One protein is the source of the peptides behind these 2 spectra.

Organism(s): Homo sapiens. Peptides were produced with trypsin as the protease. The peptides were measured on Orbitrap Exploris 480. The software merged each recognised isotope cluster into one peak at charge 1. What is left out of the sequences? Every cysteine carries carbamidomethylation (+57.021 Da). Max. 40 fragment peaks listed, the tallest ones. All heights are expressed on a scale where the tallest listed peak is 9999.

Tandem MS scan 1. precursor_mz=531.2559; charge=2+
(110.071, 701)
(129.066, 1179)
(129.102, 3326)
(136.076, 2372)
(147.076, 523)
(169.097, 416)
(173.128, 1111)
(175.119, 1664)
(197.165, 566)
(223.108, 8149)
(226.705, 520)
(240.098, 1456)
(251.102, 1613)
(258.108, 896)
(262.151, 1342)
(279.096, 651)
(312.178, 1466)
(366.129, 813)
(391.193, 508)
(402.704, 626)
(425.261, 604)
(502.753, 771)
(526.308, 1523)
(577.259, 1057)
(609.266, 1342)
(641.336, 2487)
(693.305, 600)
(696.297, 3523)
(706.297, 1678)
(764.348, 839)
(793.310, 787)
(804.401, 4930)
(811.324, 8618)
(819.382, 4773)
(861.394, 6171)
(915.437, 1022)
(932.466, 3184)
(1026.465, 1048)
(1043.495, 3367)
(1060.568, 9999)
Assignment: EQYDTIHR [0.99]
Ion assignments:
| m/z | ion |
|---|---|
| 804.401 | y6 |
| 932.466 | y7 |
| 641.336 | y5 |
| 136.076 | imm Y |
| 175.119 | y1 |
| 526.308 | y4 |
| 312.178 | y2 |
| 240.098 | b2-H2O |
| 915.437 | y7-NH3 |
| 258.108 | b2 |
| 110.071 | imm H |
| 402.704 | y6++ |
| 425.261 | y3 |

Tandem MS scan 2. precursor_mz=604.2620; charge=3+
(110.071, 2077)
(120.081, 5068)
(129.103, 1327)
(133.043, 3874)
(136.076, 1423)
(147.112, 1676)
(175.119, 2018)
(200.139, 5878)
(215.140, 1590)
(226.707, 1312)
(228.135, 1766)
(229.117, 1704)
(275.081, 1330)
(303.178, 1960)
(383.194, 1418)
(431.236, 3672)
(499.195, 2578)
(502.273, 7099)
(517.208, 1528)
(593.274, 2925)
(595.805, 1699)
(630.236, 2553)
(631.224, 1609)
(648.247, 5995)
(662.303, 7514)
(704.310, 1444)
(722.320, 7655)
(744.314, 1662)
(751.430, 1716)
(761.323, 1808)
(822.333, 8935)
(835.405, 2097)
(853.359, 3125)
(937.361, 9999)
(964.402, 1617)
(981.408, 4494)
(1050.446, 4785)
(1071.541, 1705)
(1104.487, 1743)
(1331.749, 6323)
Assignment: ELCNMILDCCAQQR [0.99]
Ion assignments:
| m/z | ion |
|---|---|
| 937.361 | y7 |
| 822.333 | y6 |
| 662.303 | y5 |
| 502.273 | y4 |
| 648.247 | b5 |
| 1050.446 | y8 |
| 133.043 | imm C(cam) |
| 431.236 | y3 |
| 499.195 | b4-H2O |
| 630.236 | b5-H2O |
| 175.119 | y1 |
| 303.178 | y2 |
| 229.117 | int LD |
| 631.224 | b5-NH3 |
| 215.140 | a2 |
| 517.208 | b4 |
| 275.081 | int CN |

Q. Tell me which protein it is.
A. Pre-mRNA-splicing factor CWC22 homolog (CWC22, Q9HCG8).

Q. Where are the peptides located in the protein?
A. ELCNMILDCCAQQR (488-501), EQYDTIHR (531-538).

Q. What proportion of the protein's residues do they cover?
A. The protein has 908 residues and they cover 22 of them (2%).